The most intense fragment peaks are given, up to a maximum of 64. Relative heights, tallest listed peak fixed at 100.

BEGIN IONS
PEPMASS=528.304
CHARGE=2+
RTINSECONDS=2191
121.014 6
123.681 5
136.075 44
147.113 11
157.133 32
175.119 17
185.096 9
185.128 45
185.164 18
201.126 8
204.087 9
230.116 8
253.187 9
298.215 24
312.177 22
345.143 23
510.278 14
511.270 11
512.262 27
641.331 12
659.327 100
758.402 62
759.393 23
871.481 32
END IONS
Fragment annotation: 157.133 a2, 175.119 y1, 185.128 b2, 298.215 b3, 312.177 y2, 512.262 y4, 659.327 y5, 758.402 y6, 871.481 y7
Candidate peptides:
- ALLVFAEHR	toss-up, 50%
- ALIVFAEHR	toss-up, 50%
The I/L forms fit the peaks equally well.

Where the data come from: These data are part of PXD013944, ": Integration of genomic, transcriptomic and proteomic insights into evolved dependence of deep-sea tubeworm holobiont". Trophosome proteins extracted, separated by SDS-PAGE, in-gel trypsin digested; LC-MS/MS on LTQ Orbitrap; Mascot search against host and symbiont databases, emPAI quantitation. Sample conditions: organism: Paraescarpia echinospica with endosymbiont; material: trophosome; setting: deep-sea cold seep. Enzymatic digestion was performed using trypsin. Note that the instrument was LTQ Orbitrap.